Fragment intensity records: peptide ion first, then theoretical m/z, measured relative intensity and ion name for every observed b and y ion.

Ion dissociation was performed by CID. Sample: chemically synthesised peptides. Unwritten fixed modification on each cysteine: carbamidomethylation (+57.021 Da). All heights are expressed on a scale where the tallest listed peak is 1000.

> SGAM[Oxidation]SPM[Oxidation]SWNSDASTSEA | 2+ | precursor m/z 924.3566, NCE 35
967.365;1000 [b9] 881.348;900 [y9] 1081.408;660 [b10] 767.305;580 [y8] 1354.504;570 [b13]
694.253;360 [b7] 781.286;360 [b8] 363.133;350 [b4] 450.165;240 [b5] 1485.580;200 [y14]
494.209;180 [y5] 1398.548;180 [y13] 1067.428;160 [y10] 1154.460;100 [y11] 1542.583;80 [b15]
547.218;60 [b6] 306.130;20 [y3]

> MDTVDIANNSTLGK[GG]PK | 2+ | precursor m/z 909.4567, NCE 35
1143.612;1000 [y10] 1072.575;550 [y9] 1574.748;350 [b14] 543.325;310 [y4] 844.489;310 [y7]
1371.723;290 [y12] 958.532;250 [y8] 1256.696;240 [y11] 786.423;170 [y14²⁺] 656.409;140 [y5]
562.218;130 [b5] 675.302;120 [b6] 757.457;120 [y6] 486.303;110 [y3] 746.339;100 [b7]
686.365;80 [y12²⁺] 735.899;80 [y13²⁺] 628.852;60 [y11²⁺] 843.936;60 [y15²⁺] 860.382;60 [b8]
348.122;50 [b3] 974.425;50 [b9] 1275.589;50 [b12] 1332.610;50 [b13] 447.191;30 [b4]
1061.457;30 [b10] 836.404;20 [b15²⁺] 1162.505;20 [b11] 572.309;10 [y10²⁺] 787.878;10 [b14²⁺]
1470.791;10 [y13]

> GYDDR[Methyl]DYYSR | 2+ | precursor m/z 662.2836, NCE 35
494.728;1000 [y7²⁺] 437.214;590 [y6²⁺] 588.278;440 [y4] 736.290;340 [b6] 703.305;90 [y5]
552.241;70 [y8²⁺] 1062.416;60 [b8] 1149.448;60 [b9] 621.263;40 [b5] 899.353;40 [b7]
425.214;20 [y3] 262.151;10 [y2]

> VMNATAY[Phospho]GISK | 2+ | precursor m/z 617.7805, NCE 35
819.365;1000 [y7] 1004.445;900 [y9] 718.317;500 [y6] 647.280;370 [y5] 890.402;360 [y8]
416.196;280 [b4] 502.726;280 [y9²⁺] 345.159;220 [b3] 517.244;210 [b5] 568.246;190 [y10²⁺]
231.116;150 [b2] 1001.416;120 [b9] 404.250;110 [y4] 588.281;100 [b6] 1088.448;80 [b10]
234.145;70 [y2] 831.311;70 [b7] 445.705;20 [y8²⁺] 347.229;10 [y3] 888.332;10 [b8]
1135.485;10 [y10]

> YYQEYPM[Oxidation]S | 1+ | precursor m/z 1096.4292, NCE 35
747.298;1000 [b5] 350.138;790 [y3] 513.201;200 [y4] 991.387;200 [b7] 584.235;150 [b4]
770.303;100 [y6] 455.193;60 [b3] 844.351;60 [b6] 642.244;40 [y5] 327.134;20 [b2]
933.366;20 [y7]